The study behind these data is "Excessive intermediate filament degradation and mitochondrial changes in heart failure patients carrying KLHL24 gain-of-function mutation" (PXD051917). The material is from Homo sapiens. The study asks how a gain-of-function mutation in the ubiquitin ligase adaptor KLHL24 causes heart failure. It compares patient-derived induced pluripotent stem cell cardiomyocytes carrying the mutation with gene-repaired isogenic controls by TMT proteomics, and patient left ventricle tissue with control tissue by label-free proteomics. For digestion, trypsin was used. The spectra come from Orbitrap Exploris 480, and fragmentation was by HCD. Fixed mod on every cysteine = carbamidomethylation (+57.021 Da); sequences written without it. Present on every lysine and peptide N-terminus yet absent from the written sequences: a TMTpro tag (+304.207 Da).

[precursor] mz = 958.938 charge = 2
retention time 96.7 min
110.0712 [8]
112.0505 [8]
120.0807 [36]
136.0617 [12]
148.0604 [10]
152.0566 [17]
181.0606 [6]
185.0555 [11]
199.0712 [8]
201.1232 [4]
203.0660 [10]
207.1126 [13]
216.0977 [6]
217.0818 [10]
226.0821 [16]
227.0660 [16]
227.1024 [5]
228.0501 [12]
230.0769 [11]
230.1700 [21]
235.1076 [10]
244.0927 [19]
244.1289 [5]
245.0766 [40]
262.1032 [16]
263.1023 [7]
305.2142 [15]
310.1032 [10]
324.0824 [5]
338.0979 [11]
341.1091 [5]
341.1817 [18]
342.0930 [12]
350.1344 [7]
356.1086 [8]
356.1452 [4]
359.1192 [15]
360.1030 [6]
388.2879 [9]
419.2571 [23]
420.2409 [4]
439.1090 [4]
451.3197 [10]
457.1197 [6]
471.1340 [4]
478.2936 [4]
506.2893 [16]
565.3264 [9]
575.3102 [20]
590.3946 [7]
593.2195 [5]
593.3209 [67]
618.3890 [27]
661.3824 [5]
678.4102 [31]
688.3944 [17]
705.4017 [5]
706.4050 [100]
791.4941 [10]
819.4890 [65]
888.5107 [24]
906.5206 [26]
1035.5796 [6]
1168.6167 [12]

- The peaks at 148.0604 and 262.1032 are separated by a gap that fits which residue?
  Observed difference: 114.0428. Matching residue: asparagine (N). Residue mass: 114.0429.

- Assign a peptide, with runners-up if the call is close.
  NSSLLSFDNEDENE (confident)

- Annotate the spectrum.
  y1 = 148.0604, y2 = 262.1032, b1 = 419.2571, b2 = 506.2893, b3 = 593.3209, b4 = 706.4050, b5 = 819.4890, b6 = 906.5206, b8 = 1168.6167, y2-H2O = 244.0927, y2-NH3 = 245.0766, b3-H2O = 575.3102, b4-H2O = 688.3944, b6-H2O = 888.5107, b7-H2O = 1035.5796, a2 = 478.2936, a3 = 565.3264, a4 = 678.4102, a5 = 791.4941, internal-SL = 201.1232, internal-SF-CO = 207.1126, internal-DN = 230.0769, internal-SF = 235.1076, internal-FD = 263.1023, internal-DNE-H2O = 341.1091, internal-SFD = 350.1344, internal-DNE = 359.1192, immonium F = 120.0807, tag ion = 305.2142

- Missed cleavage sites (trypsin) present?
  None were missed.

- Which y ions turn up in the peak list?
  y1 and y2.